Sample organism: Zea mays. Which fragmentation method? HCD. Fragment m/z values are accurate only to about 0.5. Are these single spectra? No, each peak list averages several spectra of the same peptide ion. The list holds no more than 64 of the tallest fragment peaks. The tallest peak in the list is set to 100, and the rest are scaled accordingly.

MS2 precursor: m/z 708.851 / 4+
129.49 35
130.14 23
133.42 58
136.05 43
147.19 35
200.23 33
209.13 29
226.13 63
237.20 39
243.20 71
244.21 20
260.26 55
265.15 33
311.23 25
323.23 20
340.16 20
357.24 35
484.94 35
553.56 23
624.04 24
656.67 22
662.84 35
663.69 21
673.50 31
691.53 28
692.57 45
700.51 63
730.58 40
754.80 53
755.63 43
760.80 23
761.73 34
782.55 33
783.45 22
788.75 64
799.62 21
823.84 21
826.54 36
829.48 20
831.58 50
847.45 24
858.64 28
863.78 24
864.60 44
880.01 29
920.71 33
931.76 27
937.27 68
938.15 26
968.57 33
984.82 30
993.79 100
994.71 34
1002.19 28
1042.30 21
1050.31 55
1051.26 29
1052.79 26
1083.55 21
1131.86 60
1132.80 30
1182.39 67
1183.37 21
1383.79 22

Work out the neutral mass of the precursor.
2831.375 Da, obtained as 4 × (m/z − 1.00728).

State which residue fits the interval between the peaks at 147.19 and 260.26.
Difference 113.07, in line with leucine or isoleucine (L/I) (residue mass 113.08).

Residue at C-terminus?
It is lysine (K).

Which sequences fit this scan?
NQNLTYILNTHHHYDHTGGNLELK
Assignment confidence: 0.99

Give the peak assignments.
y1 = 147.19, y2 = 260.26, y6 = 673.50, y7 = 730.58, y8 = 831.58, y9 = 968.57, y9++ = 484.94, y10 = 1083.55, y11++ = 624.04, y12 = 1383.79, y12++ = 692.57, y13++ = 760.80, y14+++ = 553.56, y15++ = 880.01, y16++ = 937.27, y17++ = 993.79, y17+++ = 662.84, y18++ = 1050.31, y18+++ = 700.51, y19++ = 1131.86, y19+++ = 754.80, y20++ = 1182.39, y20+++ = 788.75, y21+++ = 826.54, b2 = 243.20, b3 = 357.24, b7 = 847.45, y1-NH3 = 130.14, b2-NH3 = 226.13, b3-NH3 = 340.16, y14++ or b7-H2O = 829.48, immonium Y = 136.05

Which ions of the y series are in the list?
y1, y2, y6, y7, y8, y9, y10, y11, y12, y13, y14, y15, y16, y17, y18, y19, y20 and y21.

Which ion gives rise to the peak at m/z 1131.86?
At m/z 1131.86 the ion is y19++, which denotes the last 19 residues (YILNTHHHYDHTGGNLELK), charge 2+.

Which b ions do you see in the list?
b2, b3 and b7.